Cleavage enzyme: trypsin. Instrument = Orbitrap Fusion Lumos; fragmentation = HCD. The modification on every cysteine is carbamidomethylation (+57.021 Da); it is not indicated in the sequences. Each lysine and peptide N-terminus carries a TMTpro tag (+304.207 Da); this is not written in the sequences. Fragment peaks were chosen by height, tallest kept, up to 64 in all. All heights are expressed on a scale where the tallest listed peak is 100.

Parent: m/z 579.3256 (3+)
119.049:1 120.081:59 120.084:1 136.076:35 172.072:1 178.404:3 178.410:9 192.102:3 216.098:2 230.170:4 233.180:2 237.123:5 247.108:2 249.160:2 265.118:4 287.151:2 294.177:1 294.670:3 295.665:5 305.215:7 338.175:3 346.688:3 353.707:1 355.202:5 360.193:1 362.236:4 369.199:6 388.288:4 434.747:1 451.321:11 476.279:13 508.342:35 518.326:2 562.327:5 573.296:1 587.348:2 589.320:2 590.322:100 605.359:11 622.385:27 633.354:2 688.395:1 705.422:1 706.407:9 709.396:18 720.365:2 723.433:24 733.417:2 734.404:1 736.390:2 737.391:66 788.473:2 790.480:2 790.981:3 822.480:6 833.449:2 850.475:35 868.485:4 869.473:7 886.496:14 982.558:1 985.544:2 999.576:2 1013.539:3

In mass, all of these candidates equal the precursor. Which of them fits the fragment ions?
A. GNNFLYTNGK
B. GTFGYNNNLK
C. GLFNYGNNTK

A, GNNFLYTNGK. Tally of matched b and y ions: 12 for A, 2 for B and 3 for C.

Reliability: 0.99
Fragment matches:
| m/z | ion |
|---|---|
| 120.081 | imm F |
| 136.076 | imm Y |
| 172.072 | internal-NG |
| 216.098 | internal-TN |
| 237.123 | internal-YT-CO |
| 247.108 | internal-YT-H2O |
| 265.118 | internal-YT |
| 305.215 | tag ion |
| 353.707 | y4-NH3^2+ |
| 362.236 | b1 |
| 434.747 | y5-H2O^2+ |
| 451.321 | y1 |
| 476.279 | b2 |
| 508.342 | y2 |
| 562.327 | a3 |
| 573.296 | b3-NH3 |
| 590.322 | b3 |
| 605.359 | y3-NH3 |
| 622.385 | y3 |
| 705.422 | y4-H2O |
| 706.407 | y4-NH3 |
| 709.396 | a4 |
| 720.365 | b4-NH3 |
| 723.433 | y4 |
| 737.391 | b4 |
| 822.480 | a5 |
| 833.449 | b5-NH3 |
| 850.475 | b5 |
| 868.485 | y5-H2O |
| 869.473 | y5-NH3 |
| 886.496 | y5 |
| 982.558 | y6-NH3 |
| 985.544 | a6 |
| 999.576 | y6 |
| 1013.539 | b6 |